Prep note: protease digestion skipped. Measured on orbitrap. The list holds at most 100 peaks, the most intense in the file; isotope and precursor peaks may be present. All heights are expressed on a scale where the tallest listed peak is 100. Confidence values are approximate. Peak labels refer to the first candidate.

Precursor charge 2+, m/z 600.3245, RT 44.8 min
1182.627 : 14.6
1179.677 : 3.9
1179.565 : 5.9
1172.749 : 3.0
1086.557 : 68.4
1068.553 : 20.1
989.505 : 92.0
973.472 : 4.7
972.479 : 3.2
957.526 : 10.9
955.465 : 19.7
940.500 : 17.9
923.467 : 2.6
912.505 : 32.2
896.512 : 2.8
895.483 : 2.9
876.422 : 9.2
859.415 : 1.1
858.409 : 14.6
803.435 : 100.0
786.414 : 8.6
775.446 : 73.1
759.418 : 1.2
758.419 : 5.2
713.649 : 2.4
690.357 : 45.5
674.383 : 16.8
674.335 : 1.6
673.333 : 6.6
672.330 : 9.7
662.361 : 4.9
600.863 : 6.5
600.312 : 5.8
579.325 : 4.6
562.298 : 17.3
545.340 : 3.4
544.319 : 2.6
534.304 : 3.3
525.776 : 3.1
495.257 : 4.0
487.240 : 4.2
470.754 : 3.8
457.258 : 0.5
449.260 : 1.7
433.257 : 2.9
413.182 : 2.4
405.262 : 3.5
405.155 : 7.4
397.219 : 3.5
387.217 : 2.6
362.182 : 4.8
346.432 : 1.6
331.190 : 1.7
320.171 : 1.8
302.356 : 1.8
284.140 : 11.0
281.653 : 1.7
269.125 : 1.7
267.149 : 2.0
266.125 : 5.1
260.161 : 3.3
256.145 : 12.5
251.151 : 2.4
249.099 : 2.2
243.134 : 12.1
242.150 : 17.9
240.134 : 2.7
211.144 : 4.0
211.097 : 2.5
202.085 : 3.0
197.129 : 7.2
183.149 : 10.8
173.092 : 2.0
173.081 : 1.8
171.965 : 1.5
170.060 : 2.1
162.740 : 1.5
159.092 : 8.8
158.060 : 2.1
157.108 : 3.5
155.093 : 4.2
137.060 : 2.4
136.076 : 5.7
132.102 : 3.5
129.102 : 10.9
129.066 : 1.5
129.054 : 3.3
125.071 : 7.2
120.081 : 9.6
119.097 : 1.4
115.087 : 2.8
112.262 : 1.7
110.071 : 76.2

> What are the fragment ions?
m/z 132.102: y1 +I
m/z 545.340: y4 +REK
m/z 674.383: y5 +E
m/z 989.505: y7 +WE
m/z 495.257: y7^2
m/z 1086.557: y8 +P
m/z 211.144: b2 +LP
m/z 397.219: b3 +W
m/z 1068.553: b8
m/z 972.479: y7-NH3
m/z 525.776: b8-H2O^2
m/z 183.149: a2
m/z 413.182: internal PWE
m/z 159.092: imm(W)

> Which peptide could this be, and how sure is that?
LPWEEREKI (prob. 0.95)
Apparently also in the isolation window: RYLEQLHQL (2+), giving y2 260.161, b2 320.171, b3 433.257, b4 562.298, b5 690.357, b6 803.435, b7 940.500